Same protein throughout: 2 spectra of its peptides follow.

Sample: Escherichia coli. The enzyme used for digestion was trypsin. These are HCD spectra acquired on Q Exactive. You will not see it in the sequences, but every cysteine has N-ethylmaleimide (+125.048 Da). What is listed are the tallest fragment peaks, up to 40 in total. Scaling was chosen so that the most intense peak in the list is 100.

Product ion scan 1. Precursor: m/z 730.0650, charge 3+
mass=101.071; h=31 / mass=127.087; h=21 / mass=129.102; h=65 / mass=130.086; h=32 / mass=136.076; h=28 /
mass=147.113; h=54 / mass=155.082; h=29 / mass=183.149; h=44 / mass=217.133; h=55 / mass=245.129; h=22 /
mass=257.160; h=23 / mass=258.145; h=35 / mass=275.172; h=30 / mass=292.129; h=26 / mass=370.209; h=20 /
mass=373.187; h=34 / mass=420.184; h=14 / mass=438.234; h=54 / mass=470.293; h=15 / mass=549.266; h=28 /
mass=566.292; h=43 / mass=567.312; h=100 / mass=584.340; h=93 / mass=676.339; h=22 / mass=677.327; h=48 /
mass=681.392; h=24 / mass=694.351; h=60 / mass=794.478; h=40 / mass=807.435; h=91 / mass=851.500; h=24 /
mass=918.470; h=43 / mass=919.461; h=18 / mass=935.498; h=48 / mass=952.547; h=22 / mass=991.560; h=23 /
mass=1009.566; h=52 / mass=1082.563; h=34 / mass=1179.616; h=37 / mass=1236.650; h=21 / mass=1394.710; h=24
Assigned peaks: 147.113 -> y1, 275.172 -> y2, 438.234 -> y3, 566.292 -> y4, 694.351 -> y5, 807.435 -> y6, 935.498 -> y7, 1082.563 -> y8, 1179.616 -> y9, 1394.710 -> y12, 470.293 -> b4, 584.340 -> b5, 681.392 -> b6, 794.478 -> b7, 851.500 -> b8, 952.547 -> b9, 1009.566 -> b10, 129.102 -> y1-H2O, 130.086 -> y1-NH3, 257.160 -> y2-H2O, 258.145 -> y2-NH3, 549.266 -> y4-NH3, 677.327 -> y5-NH3, 918.470 -> y7-NH3, 567.312 -> b5-NH3, 991.560 -> b10-H2O, 127.087 -> GP-CO internal, 155.082 -> GP internal, 217.133 -> PF-CO internal, 245.129 -> PF internal, 292.129 -> QY internal, 370.209 -> QLQ internal, 373.187 -> PFQ internal, 420.184 -> QQY internal, 101.071 -> imm(Q), 136.076 -> imm(Y)
Match: KLDLNPIGTGPFQLQQYQK - confident

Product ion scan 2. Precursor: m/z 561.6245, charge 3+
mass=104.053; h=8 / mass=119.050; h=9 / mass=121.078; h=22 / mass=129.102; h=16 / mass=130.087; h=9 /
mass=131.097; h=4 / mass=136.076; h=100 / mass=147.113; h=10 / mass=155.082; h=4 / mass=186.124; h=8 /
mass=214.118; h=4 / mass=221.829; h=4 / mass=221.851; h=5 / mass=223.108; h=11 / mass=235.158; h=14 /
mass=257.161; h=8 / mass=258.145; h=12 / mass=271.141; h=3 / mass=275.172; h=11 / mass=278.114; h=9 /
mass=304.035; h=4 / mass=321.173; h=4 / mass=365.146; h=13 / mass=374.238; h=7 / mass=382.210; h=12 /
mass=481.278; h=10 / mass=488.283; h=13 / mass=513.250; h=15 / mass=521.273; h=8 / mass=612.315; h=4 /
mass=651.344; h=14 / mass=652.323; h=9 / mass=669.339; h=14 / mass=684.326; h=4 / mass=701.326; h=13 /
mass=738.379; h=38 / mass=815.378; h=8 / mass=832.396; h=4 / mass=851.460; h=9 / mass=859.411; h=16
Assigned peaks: 147.113 -> y1, 275.172 -> y2, 374.238 -> y3, 488.283 -> y4, 651.344 -> y5, 738.379 -> y6, 851.460 -> y7, 513.250 -> b5, 612.315 -> b6, 669.339 -> b7, 832.396 -> b8, 129.102 -> y1-H2O, 130.087 -> y1-NH3, 257.161 -> y2-H2O, 258.145 -> y2-NH3, 815.378 -> b8-NH3, 155.082 -> PG internal, 186.124 -> NV-CO internal, 214.118 -> NV internal, 271.141 -> NVG internal, 278.114 -> YN internal, 365.146 -> SYN internal, 382.210 -> PGLN internal, 481.278 -> PGLNV internal, 104.053 -> imm(M), 136.076 -> imm(Y)
Match: MPGLNVGYLSYNVQK - confident

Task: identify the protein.
Dipeptide-binding protein (dppA, P23847).

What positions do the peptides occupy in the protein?
KLDLNPIGTGPFQLQQYQK (202-220), MPGLNVGYLSYNVQK (287-301).

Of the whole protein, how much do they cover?
6% of the sequence (34 out of 535 residues).